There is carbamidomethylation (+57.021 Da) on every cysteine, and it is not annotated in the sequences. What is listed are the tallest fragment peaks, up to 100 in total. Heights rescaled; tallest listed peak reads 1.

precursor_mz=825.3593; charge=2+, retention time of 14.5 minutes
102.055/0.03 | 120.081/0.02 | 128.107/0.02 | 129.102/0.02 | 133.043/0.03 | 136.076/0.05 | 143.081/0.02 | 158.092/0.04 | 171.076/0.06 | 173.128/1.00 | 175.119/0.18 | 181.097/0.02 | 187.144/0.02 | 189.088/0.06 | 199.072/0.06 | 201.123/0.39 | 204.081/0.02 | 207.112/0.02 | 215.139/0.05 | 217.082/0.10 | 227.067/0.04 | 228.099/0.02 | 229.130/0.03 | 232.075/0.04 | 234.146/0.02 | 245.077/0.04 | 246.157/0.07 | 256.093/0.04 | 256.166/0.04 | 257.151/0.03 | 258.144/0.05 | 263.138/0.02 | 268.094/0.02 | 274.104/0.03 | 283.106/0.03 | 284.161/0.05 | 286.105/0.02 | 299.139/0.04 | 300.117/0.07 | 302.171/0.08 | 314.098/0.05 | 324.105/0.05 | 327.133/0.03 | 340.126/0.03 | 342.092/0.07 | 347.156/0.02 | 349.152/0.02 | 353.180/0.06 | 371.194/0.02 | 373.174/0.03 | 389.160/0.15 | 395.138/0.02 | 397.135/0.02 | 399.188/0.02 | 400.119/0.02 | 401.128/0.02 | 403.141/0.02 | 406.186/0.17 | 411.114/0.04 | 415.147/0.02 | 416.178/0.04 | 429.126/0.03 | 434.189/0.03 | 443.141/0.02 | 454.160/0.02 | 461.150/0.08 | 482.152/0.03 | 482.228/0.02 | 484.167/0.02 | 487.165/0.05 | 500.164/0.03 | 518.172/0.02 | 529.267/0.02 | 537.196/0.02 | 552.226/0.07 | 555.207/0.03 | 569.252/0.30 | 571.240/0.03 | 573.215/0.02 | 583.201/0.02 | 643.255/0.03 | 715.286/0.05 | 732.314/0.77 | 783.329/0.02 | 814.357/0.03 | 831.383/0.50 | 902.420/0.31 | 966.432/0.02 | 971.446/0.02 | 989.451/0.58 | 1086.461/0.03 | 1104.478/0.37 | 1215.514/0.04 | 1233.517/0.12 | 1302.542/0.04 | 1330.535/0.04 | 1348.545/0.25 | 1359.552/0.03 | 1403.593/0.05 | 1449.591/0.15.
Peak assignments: a2 (173.128); y5 (732.314); y8 (989.451); y6 (831.383); b2 (201.123); y9 (1104.478); y7 (902.420); y4 (569.252); y11 (1348.545); y1 (175.119); y3 (406.186); y12 (1449.591); y3-17 (389.160); y10 (1233.517); int TS[Formyl] (217.082); b3 (302.171); int TS[Formyl]ED (461.150); y4-17 (552.226); y2 (246.157); int TS[Formyl]-28 (189.088); int TS[Formyl]-18 (199.072); y5-17 (715.286); b3-18 (284.161); Y immonium (136.076); int SAV (258.144); int YYC (487.165); int LT (215.139); y10-18 (1215.514); y11-18 (1330.535); int S[Formyl]E-18 (227.067); int S[Formyl]E (245.077); int CA (232.075); int YY-28 (299.139); y1-17 (158.092); int DSA-18 (256.093); E immonium (102.055); y2-17 (229.130); y9-18 (1086.461); int YY (327.133); b6-18 (643.255); int DSAV (373.174); y6-17 (814.357); int DSA (274.104); C(cam) immonium (133.043); y8-18 (971.446); int VY (263.138); int CA-28 (204.081); int YCA (395.138); b4-18 (399.188); int LT-28 (187.144)
Match: SLTS[Formyl]EDSAVYYCAR - highly likely, 90%
Modified residues: formylation on S4
Intensity explained: 82%
Bonds covered: 12 of 13
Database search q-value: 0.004
Observed mass: 1648.704 Da
Order taken from the database: S1-L2

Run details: The sample analysed here came from Homo sapiens. The sample: strain: MCF-7; material: cells; health: breast cancer cell line; extract: anti-Flag affinity purification. Protease used: trypsin. Fragmentation by HCD; spectra measured on Q Exactive.